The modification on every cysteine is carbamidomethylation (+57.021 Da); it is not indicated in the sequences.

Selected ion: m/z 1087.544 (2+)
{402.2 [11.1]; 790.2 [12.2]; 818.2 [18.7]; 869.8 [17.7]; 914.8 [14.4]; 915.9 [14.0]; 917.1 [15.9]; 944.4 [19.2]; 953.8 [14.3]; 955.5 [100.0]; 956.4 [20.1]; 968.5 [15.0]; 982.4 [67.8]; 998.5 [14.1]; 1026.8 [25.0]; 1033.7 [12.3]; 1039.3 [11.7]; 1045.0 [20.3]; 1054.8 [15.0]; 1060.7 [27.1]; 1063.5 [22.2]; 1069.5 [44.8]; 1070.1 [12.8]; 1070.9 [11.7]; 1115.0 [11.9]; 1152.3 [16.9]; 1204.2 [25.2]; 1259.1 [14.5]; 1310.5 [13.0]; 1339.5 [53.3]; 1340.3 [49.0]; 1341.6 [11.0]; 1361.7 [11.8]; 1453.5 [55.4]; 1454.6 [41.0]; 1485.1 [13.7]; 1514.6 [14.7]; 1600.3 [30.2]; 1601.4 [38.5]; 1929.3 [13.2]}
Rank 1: YTPLVFNPQEADSYFVGVK, 90%
Formula: C103H148N22O30
Calculated mass: 2173.0732 Da
Matched intensity: 37%
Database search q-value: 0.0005
Protein's organism: Ceratopteris richardii
Observed mass: 2173.073 Da
What each peak is:
402.2: y4
818.2: b7-NH3
955.5: y17++
1339.5: y12
1340.3: y12 isotope
1453.5: y13
1454.6: y13 isotope
1600.3: y14

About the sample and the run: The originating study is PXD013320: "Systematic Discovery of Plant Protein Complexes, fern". Material from Ceratopteris richardii was analysed. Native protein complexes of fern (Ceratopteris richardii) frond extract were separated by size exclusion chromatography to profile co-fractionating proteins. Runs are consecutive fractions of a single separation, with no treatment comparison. Sample conditions: run type: fraction series; material: frond extract; extract: native extract, size exclusion chromatography. Peptides were generated by digestion with trypsin. The measurements were made on Orbitrap Fusion. Fragment masses are of low resolution, good to about 0.5 m/z.